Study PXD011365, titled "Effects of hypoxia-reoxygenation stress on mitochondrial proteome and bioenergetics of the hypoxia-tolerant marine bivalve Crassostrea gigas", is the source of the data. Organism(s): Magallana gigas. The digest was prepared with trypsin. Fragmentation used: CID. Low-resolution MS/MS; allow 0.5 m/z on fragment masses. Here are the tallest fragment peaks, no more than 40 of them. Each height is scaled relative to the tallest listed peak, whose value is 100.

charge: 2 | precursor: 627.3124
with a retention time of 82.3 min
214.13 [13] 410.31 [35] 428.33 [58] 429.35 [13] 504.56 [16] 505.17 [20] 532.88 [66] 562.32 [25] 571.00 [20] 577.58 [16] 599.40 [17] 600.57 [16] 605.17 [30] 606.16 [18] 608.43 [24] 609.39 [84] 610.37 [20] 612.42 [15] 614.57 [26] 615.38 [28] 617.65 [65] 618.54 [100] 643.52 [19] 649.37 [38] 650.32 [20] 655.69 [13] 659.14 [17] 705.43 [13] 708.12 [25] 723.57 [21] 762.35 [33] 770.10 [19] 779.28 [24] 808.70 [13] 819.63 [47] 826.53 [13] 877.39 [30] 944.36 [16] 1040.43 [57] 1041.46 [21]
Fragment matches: b2 at 214.13; y4 at 562.32; b5 at 605.17; prec-H2O++ at 618.54; y5 at 649.37; y5 M+1 at 650.32; y6 at 762.35; y7 at 877.39; y8 at 1040.43; y8 M+1 at 1041.46
Ranking: {"VNYDLSTWQK": "almost certain"}
PTMs: none | Formula: C57H84N14O18 | Monoisotopic mass: 1252.6088 Da | Error: +1.2 ppm | Explained intensity: 31% | Cleavages seen: 5 of 9 | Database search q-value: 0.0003 | Organism: Magallana gigas | Neutral mass: 1252.610 Da